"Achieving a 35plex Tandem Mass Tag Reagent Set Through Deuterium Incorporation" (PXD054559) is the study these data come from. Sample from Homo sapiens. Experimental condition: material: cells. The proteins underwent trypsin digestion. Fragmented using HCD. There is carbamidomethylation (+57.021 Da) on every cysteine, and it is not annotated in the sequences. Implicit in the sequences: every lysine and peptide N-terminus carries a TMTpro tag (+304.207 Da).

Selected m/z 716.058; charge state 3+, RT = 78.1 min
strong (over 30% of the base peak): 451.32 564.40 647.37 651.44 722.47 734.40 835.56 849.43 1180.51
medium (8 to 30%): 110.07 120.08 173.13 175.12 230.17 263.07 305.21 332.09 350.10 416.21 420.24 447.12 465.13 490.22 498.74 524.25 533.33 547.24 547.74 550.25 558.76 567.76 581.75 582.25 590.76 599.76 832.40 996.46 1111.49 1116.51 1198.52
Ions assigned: {"y1 +K": 451.32, "y2 +L": 564.40, "y3 +S": 651.44, "y4 +A": 722.47, "y5 +L": 835.56, "b1 +D": 420.24, "b2 +L": 533.33, "b3 +N": 647.37, "b4 +S": 734.40, "b5 +D": 849.43, "b6 +M[Oxidation]": 996.46, "b7 +D": 1111.49, "b8 +S": 1198.52, "b5-NH3": 832.40, "b8-H2O": 1180.51, "internal DM[Oxidation]": 263.07, "internal SDM[Oxidation]-H2O": 332.09, "internal SDM[Oxidation]": 350.10, "internal SDM[Oxidation]D": 465.13, "tag ion": 305.21}
Leading candidate: DLNSDM[Oxidation]DSILASLK [0.99]
Calculated mass: 2145.1484 Da
Backbone bonds with an ion: 13 of 13
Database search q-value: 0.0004
Species: Homo sapiens
Stretches of unproven order: none